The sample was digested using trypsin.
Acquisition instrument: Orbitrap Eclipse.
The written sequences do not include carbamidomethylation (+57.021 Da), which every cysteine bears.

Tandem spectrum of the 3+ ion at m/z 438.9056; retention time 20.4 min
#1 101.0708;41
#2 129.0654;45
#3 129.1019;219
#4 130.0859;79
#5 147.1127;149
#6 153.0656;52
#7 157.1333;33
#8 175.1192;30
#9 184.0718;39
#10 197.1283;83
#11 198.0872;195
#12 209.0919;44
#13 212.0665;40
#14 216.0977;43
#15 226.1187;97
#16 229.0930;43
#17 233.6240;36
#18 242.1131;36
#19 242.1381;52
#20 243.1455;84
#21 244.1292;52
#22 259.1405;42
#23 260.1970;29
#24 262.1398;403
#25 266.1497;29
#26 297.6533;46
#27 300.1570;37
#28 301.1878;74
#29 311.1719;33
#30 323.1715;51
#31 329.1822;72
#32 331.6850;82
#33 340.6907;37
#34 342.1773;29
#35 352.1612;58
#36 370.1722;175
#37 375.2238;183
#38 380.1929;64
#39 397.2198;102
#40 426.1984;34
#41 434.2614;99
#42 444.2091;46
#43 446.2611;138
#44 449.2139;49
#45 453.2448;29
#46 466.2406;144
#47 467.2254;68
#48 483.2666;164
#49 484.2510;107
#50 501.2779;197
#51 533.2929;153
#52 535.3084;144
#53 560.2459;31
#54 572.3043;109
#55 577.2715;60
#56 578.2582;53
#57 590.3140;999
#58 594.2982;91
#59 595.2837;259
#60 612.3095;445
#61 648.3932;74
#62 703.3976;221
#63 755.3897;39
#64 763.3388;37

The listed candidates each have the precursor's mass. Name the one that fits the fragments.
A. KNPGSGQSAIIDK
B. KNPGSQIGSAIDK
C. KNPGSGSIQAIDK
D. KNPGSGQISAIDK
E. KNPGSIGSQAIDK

The answer is B.

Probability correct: 99%
Assignments: 147.1127: y1+; 262.1398: y2+; 375.2238: y3+; 446.2611: y4+; 533.2929: y5+; 590.3140: y6+; 703.3976: y7+; 243.1455: b2+; 397.2198: b4+; 484.2510: b5+; 612.3095: b6+; 129.1019: y1-H2O+; 130.0859: y1-NH3+; 244.1292: y2-H2O+; 572.3043: y6-H2O+; 226.1187: b2-NH3+; 323.1715: b3-NH3+; 380.1929: b4-NH3+; 466.2406: b5-H2O+; 467.2254: b5-NH3+; 233.6240: b5-H2O++; 594.2982: b6-H2O+; 595.2837: b6-NH3+; 297.6533: b6-H2O++; 198.0872: int(SQ-H2O); 216.0977: int(SQ); 242.1131: int(PGS); 300.1570: int(AID); 311.1719: int(SQI-H2O); 329.1822: int(SQI); 370.1722: int(PGSQ); 101.0708: Q immonium
Looks chimeric with: NNLTSSLK [z=2] - 229.0930: b2+; 260.1970: y2+; 342.1773: b3+; 434.2614: y4+; 535.3084: y5+; 648.3932: y6+